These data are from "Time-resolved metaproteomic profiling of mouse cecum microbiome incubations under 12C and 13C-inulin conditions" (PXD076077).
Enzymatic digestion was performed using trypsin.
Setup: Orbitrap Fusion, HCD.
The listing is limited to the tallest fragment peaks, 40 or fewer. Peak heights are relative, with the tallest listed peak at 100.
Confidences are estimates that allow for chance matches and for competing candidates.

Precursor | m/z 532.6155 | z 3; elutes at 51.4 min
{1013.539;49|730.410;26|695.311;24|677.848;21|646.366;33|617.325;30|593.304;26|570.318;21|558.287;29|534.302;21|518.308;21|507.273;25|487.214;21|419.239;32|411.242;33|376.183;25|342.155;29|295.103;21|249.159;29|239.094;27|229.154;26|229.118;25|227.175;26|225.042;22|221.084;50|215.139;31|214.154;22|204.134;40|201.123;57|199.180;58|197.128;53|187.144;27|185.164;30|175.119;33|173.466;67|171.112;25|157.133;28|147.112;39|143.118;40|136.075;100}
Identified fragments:
147.112 y1 +K
204.134 y2 +G
376.183 y4 +GD
617.325 y6 +LQ
730.410 y7 +L
1013.539 y9 +PW
507.273 y9^2
677.848 y12^2 +FGH
487.214 y5-17
214.154 a2
342.155 int. FGH
Top candidate: QIFGHPWLLQGDGK
Estimated confidence: very strong, 99%
Modified residues: none
Formula: C75H110N20O19
Bonds covered: 7 of 13
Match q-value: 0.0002
Stretches of unproven order: Q1-I2, F3-H5, P6-W7, L9-Q10, G11-D12